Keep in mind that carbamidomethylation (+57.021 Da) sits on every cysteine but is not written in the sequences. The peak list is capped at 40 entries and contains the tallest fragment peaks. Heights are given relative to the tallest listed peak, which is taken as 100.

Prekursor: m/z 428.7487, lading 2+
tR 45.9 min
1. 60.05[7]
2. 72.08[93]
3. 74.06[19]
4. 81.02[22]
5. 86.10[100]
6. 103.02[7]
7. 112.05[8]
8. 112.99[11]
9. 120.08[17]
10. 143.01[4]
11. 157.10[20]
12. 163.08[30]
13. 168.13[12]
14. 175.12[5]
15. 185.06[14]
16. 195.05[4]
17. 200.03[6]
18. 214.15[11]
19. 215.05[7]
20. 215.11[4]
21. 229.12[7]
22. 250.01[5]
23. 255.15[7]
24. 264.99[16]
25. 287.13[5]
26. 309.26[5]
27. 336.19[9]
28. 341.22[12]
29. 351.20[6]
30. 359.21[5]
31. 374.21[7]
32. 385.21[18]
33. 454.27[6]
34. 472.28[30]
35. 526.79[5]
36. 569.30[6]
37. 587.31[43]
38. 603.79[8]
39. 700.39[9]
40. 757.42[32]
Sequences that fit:
- VGIDLSPR (confidence 99%)
Mods: none; Chemical formula: C37H65N11O12; Calculated mass: 855.4814 Da; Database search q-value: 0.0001; Observed mass: 855.483 Da; Order taken from the database: S6-P7
Assignments: 175.12 is y1 +R; 359.21 is y3 +SP; 472.28 is y4 +L; 587.31 is y5 +D; 700.39 is y6 +I; 757.42 is y7 +G; 157.10 is b2 +VG; 385.21 is b4 +ID; 255.15 is y2-NH3; 454.27 is y4-H2O; 569.30 is y5-H2O; 72.08 is imm V; 86.10 is imm L/I

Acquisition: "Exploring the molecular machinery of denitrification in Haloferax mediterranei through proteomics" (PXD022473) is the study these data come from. The sample analysed here came from Haloferax mediterranei ATCC 33500. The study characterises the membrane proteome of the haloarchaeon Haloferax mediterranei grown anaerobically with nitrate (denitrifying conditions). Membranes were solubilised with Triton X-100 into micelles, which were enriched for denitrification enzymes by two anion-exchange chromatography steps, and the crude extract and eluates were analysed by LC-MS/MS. Sample conditions: strain: R-4 (ATCC 33500); material: membrane fraction (detergent micelles); genotype: wild type; treatment: anaerobic with 50 mM nitrate (denitrifying); time: 6 days anaerobic incubation; medium: 20% salt water with 0.5% yeast extract; extract: Triton X-100 solubilised membrane proteins; method: reversed-phase peptide LC, positive ESI QTOF, Auto MS/MS. Protease used: trypsin. Fragmentation used: CID.